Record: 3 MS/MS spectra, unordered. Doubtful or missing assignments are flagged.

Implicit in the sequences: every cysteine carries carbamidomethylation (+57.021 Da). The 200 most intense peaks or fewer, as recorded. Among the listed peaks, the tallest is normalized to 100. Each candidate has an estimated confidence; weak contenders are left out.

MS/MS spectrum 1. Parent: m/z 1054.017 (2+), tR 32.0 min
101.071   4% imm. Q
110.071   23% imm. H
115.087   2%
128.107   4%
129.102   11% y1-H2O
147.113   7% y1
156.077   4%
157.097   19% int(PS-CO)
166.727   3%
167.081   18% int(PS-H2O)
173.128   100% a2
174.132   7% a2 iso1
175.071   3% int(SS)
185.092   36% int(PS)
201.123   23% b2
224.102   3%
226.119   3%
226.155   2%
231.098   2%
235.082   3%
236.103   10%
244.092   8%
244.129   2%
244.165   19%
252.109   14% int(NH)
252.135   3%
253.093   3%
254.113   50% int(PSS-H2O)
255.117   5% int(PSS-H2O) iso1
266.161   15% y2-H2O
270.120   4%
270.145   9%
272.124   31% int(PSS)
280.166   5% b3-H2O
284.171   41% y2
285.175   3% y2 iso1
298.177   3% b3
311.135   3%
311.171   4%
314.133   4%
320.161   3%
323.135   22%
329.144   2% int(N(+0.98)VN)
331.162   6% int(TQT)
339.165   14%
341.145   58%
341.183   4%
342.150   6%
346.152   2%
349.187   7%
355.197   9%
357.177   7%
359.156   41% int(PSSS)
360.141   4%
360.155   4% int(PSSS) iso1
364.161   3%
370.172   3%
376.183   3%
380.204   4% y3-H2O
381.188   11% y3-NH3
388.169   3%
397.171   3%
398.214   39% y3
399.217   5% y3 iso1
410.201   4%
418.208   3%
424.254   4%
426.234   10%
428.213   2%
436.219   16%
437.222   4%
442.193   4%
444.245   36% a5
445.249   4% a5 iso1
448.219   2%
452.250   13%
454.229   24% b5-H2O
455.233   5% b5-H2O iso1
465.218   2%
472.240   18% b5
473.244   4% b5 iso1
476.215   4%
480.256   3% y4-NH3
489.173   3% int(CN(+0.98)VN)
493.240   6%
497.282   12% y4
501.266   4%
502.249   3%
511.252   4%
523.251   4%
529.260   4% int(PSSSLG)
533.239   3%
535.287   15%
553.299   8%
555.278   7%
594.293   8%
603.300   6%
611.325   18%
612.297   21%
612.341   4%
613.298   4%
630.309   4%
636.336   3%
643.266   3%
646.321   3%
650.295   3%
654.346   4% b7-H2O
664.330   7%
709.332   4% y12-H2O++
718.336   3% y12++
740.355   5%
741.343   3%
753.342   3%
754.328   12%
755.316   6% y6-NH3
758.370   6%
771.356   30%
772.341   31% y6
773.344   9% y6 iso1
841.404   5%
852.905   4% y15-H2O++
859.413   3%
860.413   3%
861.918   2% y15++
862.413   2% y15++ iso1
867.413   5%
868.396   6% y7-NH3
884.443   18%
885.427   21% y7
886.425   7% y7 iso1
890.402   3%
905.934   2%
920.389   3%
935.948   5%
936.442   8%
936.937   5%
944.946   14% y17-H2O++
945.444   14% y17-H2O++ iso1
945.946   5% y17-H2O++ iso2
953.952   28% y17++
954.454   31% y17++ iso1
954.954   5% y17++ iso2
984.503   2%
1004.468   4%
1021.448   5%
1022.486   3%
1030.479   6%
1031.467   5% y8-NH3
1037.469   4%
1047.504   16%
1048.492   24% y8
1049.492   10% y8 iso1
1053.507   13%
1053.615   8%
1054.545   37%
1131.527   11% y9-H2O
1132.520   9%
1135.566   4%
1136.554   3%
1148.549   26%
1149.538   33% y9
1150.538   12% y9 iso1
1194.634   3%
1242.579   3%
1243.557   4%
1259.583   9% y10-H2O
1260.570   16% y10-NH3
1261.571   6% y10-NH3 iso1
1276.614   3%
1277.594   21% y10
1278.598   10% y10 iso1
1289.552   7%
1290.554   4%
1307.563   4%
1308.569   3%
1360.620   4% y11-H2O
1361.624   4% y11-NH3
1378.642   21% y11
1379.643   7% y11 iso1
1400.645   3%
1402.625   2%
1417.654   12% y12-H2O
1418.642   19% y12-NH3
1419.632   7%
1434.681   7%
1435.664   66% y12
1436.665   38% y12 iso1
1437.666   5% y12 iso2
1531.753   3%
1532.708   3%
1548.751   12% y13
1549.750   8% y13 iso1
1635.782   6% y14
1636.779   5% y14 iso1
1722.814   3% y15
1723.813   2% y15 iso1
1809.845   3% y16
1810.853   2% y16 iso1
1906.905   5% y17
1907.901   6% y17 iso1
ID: TVPSSSLGTQTYICN(+0.98)VNHK
Match probability: 50%
Other candidates: TVPSSSLGTQ(+0.98)TYICNVNHK (45%)
The fragments leave the site open.

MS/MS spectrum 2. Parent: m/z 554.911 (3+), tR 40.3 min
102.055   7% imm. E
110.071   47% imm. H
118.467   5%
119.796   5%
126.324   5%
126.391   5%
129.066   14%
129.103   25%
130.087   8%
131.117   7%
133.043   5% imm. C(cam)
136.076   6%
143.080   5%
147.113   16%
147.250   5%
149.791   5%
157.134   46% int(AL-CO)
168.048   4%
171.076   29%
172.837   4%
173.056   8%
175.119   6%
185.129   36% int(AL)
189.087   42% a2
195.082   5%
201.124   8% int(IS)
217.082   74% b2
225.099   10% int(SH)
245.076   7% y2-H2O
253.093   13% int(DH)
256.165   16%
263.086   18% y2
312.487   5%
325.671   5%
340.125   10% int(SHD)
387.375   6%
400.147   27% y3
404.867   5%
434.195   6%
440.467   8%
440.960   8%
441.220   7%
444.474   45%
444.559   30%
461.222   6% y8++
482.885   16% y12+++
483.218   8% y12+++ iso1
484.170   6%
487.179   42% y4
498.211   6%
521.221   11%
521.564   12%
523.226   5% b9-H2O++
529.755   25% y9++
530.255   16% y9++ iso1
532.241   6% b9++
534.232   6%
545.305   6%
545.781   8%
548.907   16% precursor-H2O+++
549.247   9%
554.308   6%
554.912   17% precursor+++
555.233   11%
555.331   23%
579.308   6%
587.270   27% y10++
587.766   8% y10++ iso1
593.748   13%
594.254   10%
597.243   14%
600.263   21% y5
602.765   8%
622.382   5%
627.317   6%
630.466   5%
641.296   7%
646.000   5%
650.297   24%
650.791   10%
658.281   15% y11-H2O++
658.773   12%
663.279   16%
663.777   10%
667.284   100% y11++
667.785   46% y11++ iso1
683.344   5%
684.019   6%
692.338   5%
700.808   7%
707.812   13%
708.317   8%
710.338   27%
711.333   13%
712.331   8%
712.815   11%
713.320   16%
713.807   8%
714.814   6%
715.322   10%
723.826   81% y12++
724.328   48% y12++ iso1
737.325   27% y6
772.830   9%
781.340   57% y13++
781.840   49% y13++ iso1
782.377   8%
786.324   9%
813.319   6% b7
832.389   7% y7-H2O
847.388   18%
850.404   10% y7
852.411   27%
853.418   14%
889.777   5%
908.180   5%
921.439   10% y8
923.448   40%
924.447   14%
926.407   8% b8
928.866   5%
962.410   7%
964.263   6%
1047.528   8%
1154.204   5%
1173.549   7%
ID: TDLCDHALHISHDE
Match probability: 99%
Other candidates: none in contention
Formula: C68H103N21O26S | Monoisotopic mass: 1661.7104 Da

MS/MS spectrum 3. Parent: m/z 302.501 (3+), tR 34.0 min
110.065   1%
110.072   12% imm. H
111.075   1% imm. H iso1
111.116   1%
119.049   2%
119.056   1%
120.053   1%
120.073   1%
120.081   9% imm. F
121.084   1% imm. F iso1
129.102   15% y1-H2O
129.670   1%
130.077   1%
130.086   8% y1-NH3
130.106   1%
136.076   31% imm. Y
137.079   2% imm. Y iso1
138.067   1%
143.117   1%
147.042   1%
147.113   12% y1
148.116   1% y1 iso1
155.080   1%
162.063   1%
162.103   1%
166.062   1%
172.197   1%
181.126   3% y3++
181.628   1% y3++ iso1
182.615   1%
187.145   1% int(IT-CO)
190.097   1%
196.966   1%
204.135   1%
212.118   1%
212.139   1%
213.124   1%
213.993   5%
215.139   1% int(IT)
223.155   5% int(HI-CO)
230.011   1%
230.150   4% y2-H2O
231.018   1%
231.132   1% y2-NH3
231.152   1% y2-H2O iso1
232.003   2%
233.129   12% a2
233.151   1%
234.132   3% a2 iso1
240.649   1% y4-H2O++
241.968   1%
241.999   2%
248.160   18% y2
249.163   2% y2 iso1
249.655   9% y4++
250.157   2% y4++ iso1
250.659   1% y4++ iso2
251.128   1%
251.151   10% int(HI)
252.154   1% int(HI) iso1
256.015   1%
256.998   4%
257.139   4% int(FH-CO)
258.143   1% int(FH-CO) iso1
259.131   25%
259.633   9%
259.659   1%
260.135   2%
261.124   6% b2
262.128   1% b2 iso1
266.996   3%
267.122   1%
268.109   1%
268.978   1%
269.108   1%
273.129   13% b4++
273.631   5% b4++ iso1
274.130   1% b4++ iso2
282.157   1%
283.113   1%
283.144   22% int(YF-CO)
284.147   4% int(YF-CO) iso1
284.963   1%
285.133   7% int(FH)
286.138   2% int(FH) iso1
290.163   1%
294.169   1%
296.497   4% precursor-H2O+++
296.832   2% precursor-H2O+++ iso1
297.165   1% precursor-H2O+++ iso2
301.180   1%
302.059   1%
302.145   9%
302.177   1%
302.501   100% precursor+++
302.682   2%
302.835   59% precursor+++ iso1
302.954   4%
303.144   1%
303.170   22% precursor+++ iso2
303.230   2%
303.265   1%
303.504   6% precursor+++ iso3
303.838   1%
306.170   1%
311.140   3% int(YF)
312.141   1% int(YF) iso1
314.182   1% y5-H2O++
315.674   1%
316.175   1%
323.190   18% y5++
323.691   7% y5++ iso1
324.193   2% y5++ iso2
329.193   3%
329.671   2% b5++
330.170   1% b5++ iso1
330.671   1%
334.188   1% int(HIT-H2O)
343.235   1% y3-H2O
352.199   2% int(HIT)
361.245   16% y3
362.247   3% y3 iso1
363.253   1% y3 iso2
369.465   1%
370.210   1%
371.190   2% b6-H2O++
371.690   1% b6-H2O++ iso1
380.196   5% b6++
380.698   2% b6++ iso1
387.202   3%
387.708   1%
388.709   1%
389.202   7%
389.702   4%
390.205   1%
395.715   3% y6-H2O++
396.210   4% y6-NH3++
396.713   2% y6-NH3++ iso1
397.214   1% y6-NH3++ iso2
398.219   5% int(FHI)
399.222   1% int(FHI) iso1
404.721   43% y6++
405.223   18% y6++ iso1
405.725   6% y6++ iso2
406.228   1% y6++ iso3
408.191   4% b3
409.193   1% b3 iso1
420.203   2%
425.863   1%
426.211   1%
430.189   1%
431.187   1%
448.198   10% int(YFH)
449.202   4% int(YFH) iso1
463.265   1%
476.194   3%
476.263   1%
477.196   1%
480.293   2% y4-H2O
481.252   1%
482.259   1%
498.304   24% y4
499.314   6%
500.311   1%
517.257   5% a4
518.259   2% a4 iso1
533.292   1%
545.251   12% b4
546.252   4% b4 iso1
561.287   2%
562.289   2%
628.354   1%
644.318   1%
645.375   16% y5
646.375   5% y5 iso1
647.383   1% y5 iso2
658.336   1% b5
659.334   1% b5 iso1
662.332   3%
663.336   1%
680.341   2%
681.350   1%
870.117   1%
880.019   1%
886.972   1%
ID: PYFHITK
Match probability: 99%
Other candidates: none in contention
Formula: C45H64N10O10 | Monoisotopic mass: 904.4807 Da

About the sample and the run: The sample derives from Homo sapiens. Fragmented by HCD.